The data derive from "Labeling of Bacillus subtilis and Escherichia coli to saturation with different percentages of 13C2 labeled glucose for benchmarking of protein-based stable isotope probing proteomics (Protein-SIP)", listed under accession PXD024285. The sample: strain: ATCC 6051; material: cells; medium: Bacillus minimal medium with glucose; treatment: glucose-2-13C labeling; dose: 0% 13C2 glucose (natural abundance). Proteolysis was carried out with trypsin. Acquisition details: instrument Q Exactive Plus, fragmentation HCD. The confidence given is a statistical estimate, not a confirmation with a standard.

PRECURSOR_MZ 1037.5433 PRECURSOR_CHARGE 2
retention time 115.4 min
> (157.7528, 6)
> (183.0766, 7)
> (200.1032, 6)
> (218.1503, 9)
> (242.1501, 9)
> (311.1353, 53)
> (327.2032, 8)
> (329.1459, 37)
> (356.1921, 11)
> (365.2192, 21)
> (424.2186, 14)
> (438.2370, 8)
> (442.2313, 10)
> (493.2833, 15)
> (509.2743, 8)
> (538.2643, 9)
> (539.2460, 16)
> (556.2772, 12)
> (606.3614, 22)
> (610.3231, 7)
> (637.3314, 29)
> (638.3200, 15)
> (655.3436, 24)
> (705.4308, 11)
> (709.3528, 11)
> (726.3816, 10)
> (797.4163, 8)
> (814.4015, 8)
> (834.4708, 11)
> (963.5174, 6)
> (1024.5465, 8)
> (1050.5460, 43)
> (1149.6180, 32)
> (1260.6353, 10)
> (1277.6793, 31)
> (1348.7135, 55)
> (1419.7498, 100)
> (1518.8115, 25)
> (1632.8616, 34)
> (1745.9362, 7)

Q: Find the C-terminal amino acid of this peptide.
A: Lysine [K].

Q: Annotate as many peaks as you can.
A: y2 = 218.1503, y3 = 365.2192, y4 = 493.2833, y5 = 606.3614, y6 = 705.4308, y7 = 834.4708, y8 = 963.5174, y9 = 1050.5460, y10 = 1149.6180, y11 = 1277.6793, y12 = 1348.7135, y13 = 1419.7498, y14 = 1518.8115, y15 = 1632.8616, y16 = 1745.9362, b3 = 329.1459, b4 = 442.2313, b5 = 556.2772, b6 = 655.3436, b7 = 726.3816, b8 = 797.4163, b10 = 1024.5465, b2-H2O = 183.0766, b3-H2O = 311.1353, b4-H2O = 424.2186, b5-H2O = 538.2643, b5-NH3 = 539.2460, b6-H2O = 637.3314, b6-NH3 = 638.3200, b7-NH3 = 709.3528, AQ internal = 200.1032, QL internal = 242.1501, LNV internal = 327.2032, QLN internal = 356.1921

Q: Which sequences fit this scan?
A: EAQLNVAAQVSEEVLQFAK
Posterior probability: 99%
Next best: none found

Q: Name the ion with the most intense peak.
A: The signal at m/z 1419.7498 corresponds to y13, namely the last 13 residues (AAQVSEEVLQFAK), charge 1+.

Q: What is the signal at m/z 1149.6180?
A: You are looking at y10 at m/z 1149.6180, which corresponds to the last 10 residues (VSEEVLQFAK), charge 1+.